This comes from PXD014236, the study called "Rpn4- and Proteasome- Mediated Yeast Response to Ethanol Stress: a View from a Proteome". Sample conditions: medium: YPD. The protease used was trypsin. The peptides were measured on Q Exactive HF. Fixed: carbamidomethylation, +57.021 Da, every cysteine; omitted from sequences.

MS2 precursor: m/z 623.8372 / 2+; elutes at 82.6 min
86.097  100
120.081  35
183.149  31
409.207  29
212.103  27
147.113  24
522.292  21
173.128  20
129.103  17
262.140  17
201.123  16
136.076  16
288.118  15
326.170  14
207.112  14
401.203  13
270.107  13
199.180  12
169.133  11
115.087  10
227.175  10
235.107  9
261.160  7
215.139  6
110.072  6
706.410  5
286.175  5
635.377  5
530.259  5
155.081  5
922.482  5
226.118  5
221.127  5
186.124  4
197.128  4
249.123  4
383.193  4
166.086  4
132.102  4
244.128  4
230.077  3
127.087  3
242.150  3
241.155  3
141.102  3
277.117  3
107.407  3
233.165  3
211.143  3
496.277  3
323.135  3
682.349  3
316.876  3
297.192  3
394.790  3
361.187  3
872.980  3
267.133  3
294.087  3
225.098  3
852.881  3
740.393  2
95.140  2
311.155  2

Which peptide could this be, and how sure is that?
GGPLDTAILFDK (prob. 0.99)

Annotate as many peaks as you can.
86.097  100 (L/I immonium)
120.081  35 (F immonium)
183.149  31 (internal-PL-CO)
409.207  29 (y3+)
212.103  27 (b3+)
147.113  24 (y1+)
522.292  21 (y4+)
173.128  20 (n/a)
129.103  17 (y1-H2O+)
262.140  17 (y2+)
201.123  16 (n/a)
136.076  16 (n/a)
288.118  15 (internal-DTA)
326.170  14 (internal-PLD)
207.112  14 (n/a)
401.203  13 (internal-LDTA)
270.107  13 (internal-DTA-H2O)
199.180  12 (internal-IL-CO)
169.133  11 (n/a)
115.087  10 (n/a)
227.175  10 (internal-IL)
235.107  9 (n/a)
261.160  7 (internal-LF)
215.139  6 (n/a)
110.072  6 (n/a)
706.410  5 (y6+)
286.175  5 (internal-TAI)
635.377  5 (y5+)
530.259  5 (n/a)
155.081  5 (internal-GP)
922.482  5 (y8+)
226.118  5 (n/a)
221.127  5 (n/a)
186.124  4 (n/a)
197.128  4 (n/a)
249.123  4 (n/a)
383.193  4 (internal-GPLD)
166.086  4 (n/a)
132.102  4 (n/a)
244.128  4 (y2-H2O+)
230.077  3 (n/a)
127.087  3 (internal-GP-CO)
242.150  3 (n/a)
241.155  3 (n/a)
141.102  3 (n/a)
277.117  3 (n/a)
107.407  3 (n/a)
233.165  3 (internal-LF-CO)
211.143  3 (internal-PL)
496.277  3 (n/a)
323.135  3 (n/a)
682.349  3 (n/a)
316.876  3 (n/a)
297.192  3 (n/a)
394.790  3 (n/a)
361.187  3 (n/a)
872.980  3 (n/a)
267.133  3 (n/a)
294.087  3 (n/a)
225.098  3 (n/a)
852.881  3 (n/a)
740.393  2 (n/a)
95.140  2 (n/a)
311.155  2 (n/a)

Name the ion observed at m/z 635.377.
The peak at m/z 635.377 is y5+: the last 5 residues (ILFDK), charge 1+.

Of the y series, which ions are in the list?
y1, y2, y3, y4, y5, y6 and y8.

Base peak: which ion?
m/z 86.097, ion L/I immonium, the immonium ion of leucine or isoleucine.